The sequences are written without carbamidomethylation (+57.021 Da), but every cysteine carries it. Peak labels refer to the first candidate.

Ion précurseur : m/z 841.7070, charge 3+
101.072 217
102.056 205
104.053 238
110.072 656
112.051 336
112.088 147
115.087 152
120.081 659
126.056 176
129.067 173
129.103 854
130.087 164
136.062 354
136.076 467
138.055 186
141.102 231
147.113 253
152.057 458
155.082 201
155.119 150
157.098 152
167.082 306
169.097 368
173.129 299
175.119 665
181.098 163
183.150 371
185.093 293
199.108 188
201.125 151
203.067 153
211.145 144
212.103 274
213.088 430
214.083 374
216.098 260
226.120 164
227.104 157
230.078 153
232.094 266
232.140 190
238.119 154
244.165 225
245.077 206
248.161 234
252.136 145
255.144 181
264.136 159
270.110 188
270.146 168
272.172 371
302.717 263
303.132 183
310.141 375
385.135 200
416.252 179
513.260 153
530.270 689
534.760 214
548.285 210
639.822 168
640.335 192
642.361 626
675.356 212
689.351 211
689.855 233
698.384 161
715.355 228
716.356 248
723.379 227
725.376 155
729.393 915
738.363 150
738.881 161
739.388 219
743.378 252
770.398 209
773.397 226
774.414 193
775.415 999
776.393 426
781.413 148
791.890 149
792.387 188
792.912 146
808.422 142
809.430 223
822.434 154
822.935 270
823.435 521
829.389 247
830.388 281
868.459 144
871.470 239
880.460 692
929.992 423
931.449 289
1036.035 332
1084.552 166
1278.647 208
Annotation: 175.119 y1 +R | 232.140 y2 +G | 181.098 y3^2 +E | 729.393 y7 | 931.449 y9 +SD | 534.760 y10^2 +H | 1278.647 y12 +PL | 639.822 y12^2 | 214.083 b3-98 | 101.072 imm. Q | 102.056 imm. E | 110.072 imm. H | 112.088 imm. R-17
Candidate peptides: {"GS(ph)SSS(ph)RGPQQLPLHSDPIGTEGR": "20%", "GSSS(ph)S(ph)RGPQQLPLHSDPIGTEGR": "20%", "GSS(ph)SS(ph)RGPQQLPLHSDPIGTEGR": "15%", "GS(ph)SS(ph)SRGPQQLPLHSDPIGTEGR": "15%"}
Too few site-determining ions to place the modification firmly.

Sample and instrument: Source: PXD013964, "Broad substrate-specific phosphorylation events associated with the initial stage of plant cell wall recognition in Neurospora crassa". Origin (species): Neurospora crassa. Experimental condition: strain: FGSC 2489; genotype: wild type; medium: Vogel's salts, pre-grown on 2% sucrose; treatment: D-galacturonic acid + L-rhamnose; dose: 1 mM each; time: 2 minute; extract: IMAC phosphopeptide enrichment. Protease for the digest: trypsin. The measurements were made on Q Exactive.